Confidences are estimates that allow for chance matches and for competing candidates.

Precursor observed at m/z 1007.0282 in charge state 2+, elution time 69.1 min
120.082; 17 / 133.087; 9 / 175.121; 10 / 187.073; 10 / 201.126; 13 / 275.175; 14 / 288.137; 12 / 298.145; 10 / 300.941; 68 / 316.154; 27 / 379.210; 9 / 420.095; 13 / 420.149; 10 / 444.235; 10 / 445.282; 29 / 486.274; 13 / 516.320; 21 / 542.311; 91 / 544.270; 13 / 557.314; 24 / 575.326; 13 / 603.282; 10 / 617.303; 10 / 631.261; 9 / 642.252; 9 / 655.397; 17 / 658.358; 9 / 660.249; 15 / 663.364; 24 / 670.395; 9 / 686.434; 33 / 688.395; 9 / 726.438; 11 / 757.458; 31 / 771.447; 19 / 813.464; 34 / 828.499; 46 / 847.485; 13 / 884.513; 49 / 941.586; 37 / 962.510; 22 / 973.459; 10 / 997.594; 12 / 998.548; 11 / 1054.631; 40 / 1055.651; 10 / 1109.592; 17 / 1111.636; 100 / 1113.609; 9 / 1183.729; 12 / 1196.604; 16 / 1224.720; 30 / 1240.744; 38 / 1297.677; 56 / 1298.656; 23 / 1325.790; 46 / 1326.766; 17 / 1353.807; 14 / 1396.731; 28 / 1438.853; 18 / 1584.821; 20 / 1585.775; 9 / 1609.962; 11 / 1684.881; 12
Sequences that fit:
#1 LSDIGMVTSFDAIGNLFGR (confidence 0.99)
Mass error: +18.9 ppm; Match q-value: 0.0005; Organism: Carnobacterium divergens; Neutral mass: 2012.042 Da; Order taken from the database: L1-S2, G5-M6, A12-I13, G14-L16, F17-G18
Fragment annotation: immonium F (120.082), y1 (175.121), b2 (201.126), b3-H2O (298.145), b3 (316.154), y3 (379.210), b6 (617.303), y6 (663.364), y8 (847.485), y9 (962.510), y10 (1109.592), y11 (1196.604), y12 (1297.677), y13 (1396.731), y15 (1584.821)

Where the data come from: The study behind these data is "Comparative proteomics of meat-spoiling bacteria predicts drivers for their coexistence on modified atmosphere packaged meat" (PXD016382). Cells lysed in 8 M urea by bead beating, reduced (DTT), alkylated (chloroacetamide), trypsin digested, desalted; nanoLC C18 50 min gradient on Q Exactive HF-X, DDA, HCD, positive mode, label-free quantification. Conditions of this sample: material: bacterial cells; medium: meat simulation medium; time: exponential growth phase. Peptides were produced with trypsin as the protease. Instrument = Q Exactive HF-X; fragmentation = HCD.